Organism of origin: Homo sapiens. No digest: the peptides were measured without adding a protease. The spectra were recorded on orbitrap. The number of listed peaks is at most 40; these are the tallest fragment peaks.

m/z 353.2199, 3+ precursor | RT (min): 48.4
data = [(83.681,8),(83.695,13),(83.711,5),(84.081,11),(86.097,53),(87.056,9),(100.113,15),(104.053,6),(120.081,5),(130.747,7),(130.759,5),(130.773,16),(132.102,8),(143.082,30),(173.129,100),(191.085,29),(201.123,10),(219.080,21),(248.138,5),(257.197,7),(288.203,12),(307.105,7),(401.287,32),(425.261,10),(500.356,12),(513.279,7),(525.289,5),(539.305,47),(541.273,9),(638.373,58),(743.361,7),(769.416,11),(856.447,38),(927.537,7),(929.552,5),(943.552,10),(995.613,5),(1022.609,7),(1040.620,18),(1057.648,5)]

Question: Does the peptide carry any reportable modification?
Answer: Negative.

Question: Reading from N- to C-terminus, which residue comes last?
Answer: It is leucine or isoleucine (L/I).

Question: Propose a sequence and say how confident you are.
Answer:
1) KRDGTVLRL 0.99

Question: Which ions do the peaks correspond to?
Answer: 84.081 imm K-NH3; 86.097 imm L/I; 132.102 y1; 288.203 y2; 401.287 y3; 500.356 y4; 541.273 b5-NH3; 929.552 y8; 1057.648 parent
Probable co-eluting peptide: SLSMVNHRL, 3+, precursor 352.86. Ions: 201.123 b2; 425.261 y3; 539.305 y4; 638.373 y5; 769.416 y6; 856.447 y7